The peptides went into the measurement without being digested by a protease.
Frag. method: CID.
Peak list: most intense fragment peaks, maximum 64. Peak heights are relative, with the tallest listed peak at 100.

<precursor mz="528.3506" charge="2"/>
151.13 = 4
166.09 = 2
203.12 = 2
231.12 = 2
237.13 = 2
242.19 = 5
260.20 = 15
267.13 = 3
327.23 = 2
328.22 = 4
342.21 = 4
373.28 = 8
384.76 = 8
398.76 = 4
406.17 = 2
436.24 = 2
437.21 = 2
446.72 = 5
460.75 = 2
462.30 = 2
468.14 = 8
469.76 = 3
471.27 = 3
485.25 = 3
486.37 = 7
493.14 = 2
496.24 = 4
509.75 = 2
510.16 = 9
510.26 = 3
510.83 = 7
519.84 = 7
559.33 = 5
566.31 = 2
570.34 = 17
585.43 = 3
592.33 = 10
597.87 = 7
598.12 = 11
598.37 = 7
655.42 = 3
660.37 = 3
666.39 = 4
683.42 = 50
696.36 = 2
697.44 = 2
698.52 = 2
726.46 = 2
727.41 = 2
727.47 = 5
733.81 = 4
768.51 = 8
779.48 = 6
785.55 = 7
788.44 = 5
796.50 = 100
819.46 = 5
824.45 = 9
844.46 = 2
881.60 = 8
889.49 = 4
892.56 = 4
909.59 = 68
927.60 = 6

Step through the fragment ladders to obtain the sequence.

Precursor: m/z 528.3506; charge: 2+; neutral mass: 1054.687 Da.

y series read C-terminus first; origin at water plus a proton (19.018):
y2 260.20: +241.18 = a gap consistent with K + L/I
y3 373.28: +113.08 = L/I
y4 486.37: +113.09 = L/I
y5 585.43: +99.06 = V
y6 698.52: +113.09 = L/I
y7 785.55: +87.03 = S
Difference between MH+ and the last y ion: 270.14 = a gap consistent with N + R

b series, reading in from the N-terminus, initial value a proton (1.007):
b? 471.27: +470.26 = a gap, left open
b? 570.34: +99.07 = V
b? 683.42: +113.08 = L/I
b? 796.50: +113.08 = L/I
b? 909.59: +113.09 = L/I
From: last b ion; to: whole peptide (MH+ - H2O); difference: 128.09 = K

That gives <gap 270.14>SLVLLLK; these steps do not settle the rest. Leu and Ile weigh the same, so both are written L.

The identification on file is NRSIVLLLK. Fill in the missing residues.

Gap 270.14 -> NR (270.144)
Its calculated mass is 1054.686 Da, and the precursor gives 1054.687.

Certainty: near certain, 99%
Peak identities: 260.20 y2; 373.28 y3; 486.37 y4; 585.43 y5; 698.52 y6; 785.55 y7; 471.27 b4; 570.34 b5; 683.42 b6; 342.21 b6(2+); 796.50 b7; 398.76 b7(2+); 909.59 b8; 242.19 y2-18; 666.39 b6-17; 779.48 b7-17; 892.56 b8-17; 655.42 a6; 768.51 a7; 881.60 a8; 519.84 precursor-17(2+)